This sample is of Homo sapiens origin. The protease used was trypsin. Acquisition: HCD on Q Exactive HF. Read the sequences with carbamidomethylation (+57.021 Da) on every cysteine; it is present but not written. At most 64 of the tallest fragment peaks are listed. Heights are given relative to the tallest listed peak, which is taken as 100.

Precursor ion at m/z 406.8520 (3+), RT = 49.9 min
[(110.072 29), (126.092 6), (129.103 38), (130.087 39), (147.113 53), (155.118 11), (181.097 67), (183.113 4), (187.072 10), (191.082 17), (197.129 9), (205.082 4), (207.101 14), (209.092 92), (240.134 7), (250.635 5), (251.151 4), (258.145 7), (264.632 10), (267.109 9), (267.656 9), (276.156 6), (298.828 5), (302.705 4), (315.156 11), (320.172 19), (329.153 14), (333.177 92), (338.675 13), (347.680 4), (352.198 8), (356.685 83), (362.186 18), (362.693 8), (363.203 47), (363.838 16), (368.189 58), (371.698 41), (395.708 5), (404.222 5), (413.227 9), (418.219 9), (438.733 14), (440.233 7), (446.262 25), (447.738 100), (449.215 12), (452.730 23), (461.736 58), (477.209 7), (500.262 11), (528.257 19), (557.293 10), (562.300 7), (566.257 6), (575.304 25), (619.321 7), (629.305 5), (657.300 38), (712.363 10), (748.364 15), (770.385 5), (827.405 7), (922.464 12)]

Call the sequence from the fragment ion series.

From precursor m/z 406.8520 and charge 3+, the neutral mass comes to 1217.534 Da.

Reading the y ions from the C-terminus, with water plus a proton (19.018) as the start:
y1 147.113: +128.095 = K
y2 276.156: +129.043 = E
y3 333.177: +57.021 = G
y4 446.262: +113.085 = L/I
y5 575.304: +129.042 = E
y6 712.363: +137.059 = H
Going from the last y ion to the whole peptide (MH+): 506.18 = an unread stretch

Result: <506.18>HELGEK, incomplete where a mass is shown. L = Leu or Ile.

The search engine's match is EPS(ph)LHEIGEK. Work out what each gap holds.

- EPS(ph)L: calculated 506.178, observed 506.18
Calculated mass 1217.533 Da; observed 1217.534 Da.

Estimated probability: 99%
Annotated peaks:
| m/z | ion |
|---|---|
| 447.738 | y(8)-H3PO4^2 |
| 209.092 | b(2)-H2O |
| 333.177 | y(3) |
| 356.685 | y(6)^2 |
| 147.113 | y(1) |
| 130.087 | y(1)-NH3 |
| 129.103 | y(1)-H2O |
| 110.072 | immonium H |
| 575.304 | y(5) |
| 446.262 | y(4) |
| 363.838 | y(9)^3 |
| 187.072 | internal GE |
| 557.293 | y(5)-H2O |
| 712.363 | y(6) |
| 267.109 | internal HE |
| 413.227 | y(7)^2 |
| 258.145 | y(2)-H2O |
| 276.156 | y(2) |
| 404.222 | y(7)-H2O^2 |
| 251.151 | internal LH |
| 347.680 | y(6)-H2O^2 |